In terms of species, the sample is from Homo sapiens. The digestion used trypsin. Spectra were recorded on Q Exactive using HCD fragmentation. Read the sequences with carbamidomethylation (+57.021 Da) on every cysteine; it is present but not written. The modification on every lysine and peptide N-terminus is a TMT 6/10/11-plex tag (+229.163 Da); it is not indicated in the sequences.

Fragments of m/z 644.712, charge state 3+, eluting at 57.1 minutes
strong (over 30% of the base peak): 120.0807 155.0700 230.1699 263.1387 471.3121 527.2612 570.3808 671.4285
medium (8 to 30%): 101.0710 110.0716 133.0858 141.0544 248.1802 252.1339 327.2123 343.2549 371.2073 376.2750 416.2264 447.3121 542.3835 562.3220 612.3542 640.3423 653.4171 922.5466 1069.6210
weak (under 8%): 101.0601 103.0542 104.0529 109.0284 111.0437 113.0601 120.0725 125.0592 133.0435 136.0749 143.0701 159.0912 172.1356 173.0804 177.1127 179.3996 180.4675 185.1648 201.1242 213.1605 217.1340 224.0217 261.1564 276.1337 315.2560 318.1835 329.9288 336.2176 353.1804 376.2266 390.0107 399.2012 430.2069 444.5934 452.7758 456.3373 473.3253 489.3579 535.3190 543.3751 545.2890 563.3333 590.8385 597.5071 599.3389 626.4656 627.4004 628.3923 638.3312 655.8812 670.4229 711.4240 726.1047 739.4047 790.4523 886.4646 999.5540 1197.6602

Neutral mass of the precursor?
The expression (m/z − 1.00728) × 3 evaluates to 1931.114 Da.

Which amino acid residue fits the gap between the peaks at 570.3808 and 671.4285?
Peak-to-peak difference 101.0477; matches threonine (T), residue mass 101.0477.

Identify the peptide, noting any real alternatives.
1) IQVTPPGFQLVFLPF (0.99)

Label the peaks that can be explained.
[(263.1387, "y2"), (671.4285, "b4"), (120.0807, "Imm-F"), (230.1699, "cleaved tag"), (570.3808, "b3"), (471.3121, "b2"), (527.2612, "int PPGFQ"), (343.2549, "b1"), (1069.6210, "b8"), (653.4171, "b4-H2O"), (101.0710, "Imm-Q"), (922.5466, "b7"), (542.3835, "a3"), (252.1339, "int PPG"), (640.3423, "int PPGFQL"), (399.2012, "int PPGF"), (430.2069, "int PGFQ"), (376.2266, "y3"), (315.2560, "a1"), (276.1337, "int FQ"), (185.1648, "int LV-CO"), (213.1605, "int LV"), (353.1804, "int TPPG"), (201.1242, "int VT")]

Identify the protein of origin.
X-ray repair cross-complementing protein 6 (XRCC6, P12956), residues 425 to 439.

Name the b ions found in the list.
b1, b2, b3, b4, b7 and b8.

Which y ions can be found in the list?
y2 and y3.

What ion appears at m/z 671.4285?
The signal at m/z 671.4285 is annotated b4: the first 4 residues (IQVT), charge 1+.